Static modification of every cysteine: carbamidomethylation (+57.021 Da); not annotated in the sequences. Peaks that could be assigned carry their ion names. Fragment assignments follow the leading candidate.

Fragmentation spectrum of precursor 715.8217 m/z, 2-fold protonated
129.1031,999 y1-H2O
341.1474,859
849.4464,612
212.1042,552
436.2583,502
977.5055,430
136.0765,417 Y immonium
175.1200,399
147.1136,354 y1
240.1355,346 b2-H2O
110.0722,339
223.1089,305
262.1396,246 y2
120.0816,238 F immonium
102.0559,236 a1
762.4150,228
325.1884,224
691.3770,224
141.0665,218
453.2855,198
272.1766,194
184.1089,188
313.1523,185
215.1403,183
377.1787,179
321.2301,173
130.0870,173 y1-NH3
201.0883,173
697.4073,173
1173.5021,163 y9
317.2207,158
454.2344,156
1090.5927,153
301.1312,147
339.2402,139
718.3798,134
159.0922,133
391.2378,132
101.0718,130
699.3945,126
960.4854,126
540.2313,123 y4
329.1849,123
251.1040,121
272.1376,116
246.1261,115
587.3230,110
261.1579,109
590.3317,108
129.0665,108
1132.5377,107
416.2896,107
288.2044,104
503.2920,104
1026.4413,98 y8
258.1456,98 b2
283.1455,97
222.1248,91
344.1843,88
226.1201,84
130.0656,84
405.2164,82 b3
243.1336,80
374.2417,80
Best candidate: EKFEEDIYN[+0.9840]DK
Match confidence: high, 95%
Could also be: -
Modified residues: deamidation on N9
Chemical formula: C63H91N13O25
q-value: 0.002
Species: Candida albicans
Order not shown by the fragments: E1-K2, E4-I7, Y8-N9

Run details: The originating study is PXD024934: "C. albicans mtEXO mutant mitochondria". The sample was sourced from Candida albicans. Sample conditions: material: isolated mitochondria; extract: FASP trypsin digest. Proteins were cut into peptides with trypsin. Setup: LTQ Orbitrap Elite, HCD.